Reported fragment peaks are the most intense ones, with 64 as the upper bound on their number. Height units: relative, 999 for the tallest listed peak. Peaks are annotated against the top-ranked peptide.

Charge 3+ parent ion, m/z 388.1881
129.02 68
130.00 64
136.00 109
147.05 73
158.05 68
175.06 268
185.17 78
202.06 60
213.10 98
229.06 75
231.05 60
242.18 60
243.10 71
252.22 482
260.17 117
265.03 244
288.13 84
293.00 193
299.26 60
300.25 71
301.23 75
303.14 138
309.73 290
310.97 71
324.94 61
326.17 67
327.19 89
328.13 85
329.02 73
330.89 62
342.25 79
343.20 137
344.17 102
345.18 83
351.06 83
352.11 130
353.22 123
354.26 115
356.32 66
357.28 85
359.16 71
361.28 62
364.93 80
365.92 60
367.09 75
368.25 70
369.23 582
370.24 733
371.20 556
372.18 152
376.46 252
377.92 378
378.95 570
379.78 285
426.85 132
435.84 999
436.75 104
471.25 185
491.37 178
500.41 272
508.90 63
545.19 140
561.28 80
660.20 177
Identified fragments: 147.05 [y(1)] | 303.14 [y(2)] | 252.22 [y(4)(2+)] | 309.73 [y(5)(2+)] | 435.84 [y(7)(2+)] | 293.00 [b(2)] | 545.19 [b(4)] | 660.20 [b(5)] | 508.90 [b(8)(2+)] | 129.02 [y(1)-H2O] | 265.03 [a(2)] | 136.00 [imm. Y]
Interpretation: YEHDDSIRK
Certainty: 99%
Close rivals: nothing close
Modified residues: none; Formula: C49H75N15O18; Precursor mass error: +0.9 ppm; Bonds covered: 5 of 8; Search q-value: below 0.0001

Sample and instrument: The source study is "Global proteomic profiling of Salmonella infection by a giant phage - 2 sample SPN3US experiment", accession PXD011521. Cleavage enzyme: trypsin. Mass spectrometer used: LTQ Orbitrap Velos. Fragment masses are of low resolution, good to about 0.5 m/z.